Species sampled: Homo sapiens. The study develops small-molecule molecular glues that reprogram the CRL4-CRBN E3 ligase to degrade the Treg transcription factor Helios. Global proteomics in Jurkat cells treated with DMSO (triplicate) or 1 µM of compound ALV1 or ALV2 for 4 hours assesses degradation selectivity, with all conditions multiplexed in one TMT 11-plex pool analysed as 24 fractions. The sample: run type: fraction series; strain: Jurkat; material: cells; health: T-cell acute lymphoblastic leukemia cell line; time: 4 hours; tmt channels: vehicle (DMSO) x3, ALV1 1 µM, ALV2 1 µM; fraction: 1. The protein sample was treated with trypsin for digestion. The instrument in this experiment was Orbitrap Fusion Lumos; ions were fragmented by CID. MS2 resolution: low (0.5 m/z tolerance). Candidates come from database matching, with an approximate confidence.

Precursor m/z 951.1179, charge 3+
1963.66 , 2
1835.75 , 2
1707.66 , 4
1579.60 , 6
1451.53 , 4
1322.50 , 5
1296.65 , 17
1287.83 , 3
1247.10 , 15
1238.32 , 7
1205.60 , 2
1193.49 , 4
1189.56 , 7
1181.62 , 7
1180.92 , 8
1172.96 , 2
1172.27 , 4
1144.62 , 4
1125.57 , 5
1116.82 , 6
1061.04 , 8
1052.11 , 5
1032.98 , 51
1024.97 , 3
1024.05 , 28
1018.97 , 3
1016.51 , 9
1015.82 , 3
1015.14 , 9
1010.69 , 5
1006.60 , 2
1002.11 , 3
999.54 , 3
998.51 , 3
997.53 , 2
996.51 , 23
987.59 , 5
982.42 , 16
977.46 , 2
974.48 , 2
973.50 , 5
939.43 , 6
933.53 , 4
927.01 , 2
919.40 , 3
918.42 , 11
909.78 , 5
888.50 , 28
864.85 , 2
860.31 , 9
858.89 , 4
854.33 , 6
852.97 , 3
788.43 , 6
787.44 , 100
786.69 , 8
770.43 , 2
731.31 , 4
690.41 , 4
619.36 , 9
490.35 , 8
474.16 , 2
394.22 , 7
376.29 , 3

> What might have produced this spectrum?
  MQVDQEEPHVEEQQQQTPAENK[TMT6plex]: 0.99

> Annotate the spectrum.
376.29: y1+ | 394.22: y5++ | 474.16: b4+ | 490.35: y2+ | 619.36: y3+ | 690.41: y4+ | 731.31: b6+ | 770.43: y5-NH3+ | 787.44: y5+ | 788.43: y5+ isotope | 854.33: b14++ | 860.31: b7+ | 888.50: y6+ | 918.42: b15++ | 973.50: b16-H2O++ | 982.42: b16++ | 987.59: y15-H2O++ | 996.51: y15++ | 998.51: y7-H2O+ | 999.54: y7-NH3+ | 1016.51: y7+ | 1024.05: b17-H2O++ | 1032.98: b17++ | 1052.11: y16-H2O++ | 1061.04: y16++ | 1125.57: y17++ | 1144.62: y8+ | 1181.62: b20++ | 1189.56: y18++ | 1193.49: b10+ | 1247.10: y19++ | 1296.65: y20++ | 1322.50: b11+ | 1451.53: b12+ | 1579.60: b13+ | 1707.66: b14+ | 1835.75: b15+

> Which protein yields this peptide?
Heat shock 70 kDa protein 4 (HSPA4, P34932), residues 522 to 543.